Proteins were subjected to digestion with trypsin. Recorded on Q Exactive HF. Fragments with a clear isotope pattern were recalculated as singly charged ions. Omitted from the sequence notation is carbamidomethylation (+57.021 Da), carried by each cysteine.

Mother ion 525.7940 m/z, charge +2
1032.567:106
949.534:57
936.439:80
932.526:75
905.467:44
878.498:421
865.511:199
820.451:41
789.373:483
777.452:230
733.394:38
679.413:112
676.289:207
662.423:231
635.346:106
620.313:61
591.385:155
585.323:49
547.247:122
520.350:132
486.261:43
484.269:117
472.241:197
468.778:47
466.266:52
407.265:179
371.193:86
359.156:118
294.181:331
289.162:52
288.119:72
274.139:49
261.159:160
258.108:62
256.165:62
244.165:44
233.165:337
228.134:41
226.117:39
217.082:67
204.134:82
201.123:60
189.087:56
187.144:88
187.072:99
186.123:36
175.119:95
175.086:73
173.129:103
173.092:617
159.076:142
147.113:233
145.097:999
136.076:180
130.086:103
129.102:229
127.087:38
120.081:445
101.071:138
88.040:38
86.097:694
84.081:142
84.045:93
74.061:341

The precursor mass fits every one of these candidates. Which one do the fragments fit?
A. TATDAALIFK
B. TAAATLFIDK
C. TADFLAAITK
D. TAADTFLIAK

Candidate A: TATDAALIFK. How many b and y ions does each candidate match? 11 for A, 4 for B, 5 for C and 6 for D.

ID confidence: confident, 99%
Peak identities:
145.097,a2
86.097,imm. L/I
173.092,b2
120.081,imm. F
878.498,y8
74.061,a1
233.165,internal-IF-CO
294.181,y2
147.113,y1
662.423,y6
777.452,y7
129.102,y1-H2O
407.265,y3
261.159,internal-IF
591.385,y5
84.081,imm. K-NH3
159.076,internal-DA-CO
520.350,y4
359.156,internal-ATDA
130.086,y1-NH3
187.072,internal-DA
371.193,internal-DAAL
288.119,internal-ATD
217.082,internal-TD
258.108,internal-DAA
256.165,internal-AAL
949.534,y9
189.087,internal-TD-CO
466.266,y9-H2O(2+)
274.139,b3
88.040,imm. D